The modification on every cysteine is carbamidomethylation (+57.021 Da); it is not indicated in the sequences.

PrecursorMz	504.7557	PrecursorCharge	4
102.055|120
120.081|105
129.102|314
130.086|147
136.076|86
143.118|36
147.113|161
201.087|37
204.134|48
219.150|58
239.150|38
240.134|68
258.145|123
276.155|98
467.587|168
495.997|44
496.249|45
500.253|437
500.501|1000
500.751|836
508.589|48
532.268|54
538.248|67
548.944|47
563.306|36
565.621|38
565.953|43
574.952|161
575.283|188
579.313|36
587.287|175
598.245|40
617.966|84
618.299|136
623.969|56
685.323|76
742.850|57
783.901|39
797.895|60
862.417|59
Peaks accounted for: 500.501 [prec-NH3⁴⁺], 500.751 [prec-NH3⁴⁺ M+1], 500.253 [prec-H2O⁴⁺], 129.102 [y1-H2O], 587.287 [y14³⁺], 467.587 [y11³⁺], 147.113 [y1], 130.086 [y1-NH3], 258.145 [y2-H2O], 102.055 [immonium E], 120.081 [b2-H2O²⁺], 276.155 [y2], 240.134 [b2-NH3], 797.895 [b13-NH3²⁺], 862.417 [b14-NH3²⁺], 623.969 [b15³⁺], 548.944 [y13³⁺], 598.245 [b5-H2O], 239.150 [b2-H2O], 201.087 [int(AE)]
Likeliest peptide: QKDEDLERRLEQAEEK
Confidence in the match: strong
Mods: none
Chemical formula: C82H138N26O33
Calculated mass: 2014.9920 Da
Protein match: Golgin subfamily B member 1 (GOLGB1, Q14789)
Taxon: Homo sapiens
Stretches of unproven order: Q1-K2, E4-D5, L6-E14

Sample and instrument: Organism: Homo sapiens. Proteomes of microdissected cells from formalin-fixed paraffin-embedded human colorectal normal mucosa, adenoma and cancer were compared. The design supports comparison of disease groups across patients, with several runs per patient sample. Experimental condition: material: colorectal tissue, microdissected cells (FFPE); clinical group: adenoma. Digestion enzyme: trypsin. The fragmentation method was HCD.